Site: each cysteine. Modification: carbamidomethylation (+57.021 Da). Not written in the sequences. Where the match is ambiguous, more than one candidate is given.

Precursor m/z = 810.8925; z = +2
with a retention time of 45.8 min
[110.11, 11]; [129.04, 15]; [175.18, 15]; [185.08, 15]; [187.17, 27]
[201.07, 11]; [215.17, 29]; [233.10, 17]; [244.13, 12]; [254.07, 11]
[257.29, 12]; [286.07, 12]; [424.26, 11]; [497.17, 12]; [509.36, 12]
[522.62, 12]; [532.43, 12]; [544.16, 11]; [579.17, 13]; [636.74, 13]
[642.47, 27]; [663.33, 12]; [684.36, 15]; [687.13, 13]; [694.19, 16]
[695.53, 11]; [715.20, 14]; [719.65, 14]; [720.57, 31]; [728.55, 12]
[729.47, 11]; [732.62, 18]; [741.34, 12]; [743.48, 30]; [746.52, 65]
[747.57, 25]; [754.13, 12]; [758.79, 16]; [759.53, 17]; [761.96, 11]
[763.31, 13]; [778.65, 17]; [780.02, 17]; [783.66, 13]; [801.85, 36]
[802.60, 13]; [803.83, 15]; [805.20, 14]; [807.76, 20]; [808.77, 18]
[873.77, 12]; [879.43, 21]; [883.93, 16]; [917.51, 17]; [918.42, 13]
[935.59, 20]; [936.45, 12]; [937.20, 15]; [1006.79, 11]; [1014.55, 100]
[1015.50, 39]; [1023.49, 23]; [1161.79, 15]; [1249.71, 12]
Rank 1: TLASSFPSSPDAESPK [90%]
Molecular formula: C70H109N17O27
From protein: RAP domain-containing protein (TGME49_320592, S8FD25)
Protein positions: 1586-1601
Species: Toxoplasma gondii
Stretches of unproven order: T1-L2, S4-F6, P10-S14, P15-K16
Fragment matches: 244.13 y2, 743.48 y7, 917.51 y9, 1014.55 y10, 215.17 b2, 286.07 b3, 187.17 a2, 1161.79 y11 or b12, 801.85 precursor-H2O^2+, 1015.50 y10 iso1

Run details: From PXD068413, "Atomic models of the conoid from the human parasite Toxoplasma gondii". Species sampled: Toxoplasma gondii. Proteolysis: trypsin. Data were collected on Orbitrap Eclipse. Low-resolution MS/MS; allow 0.5 m/z on fragment masses.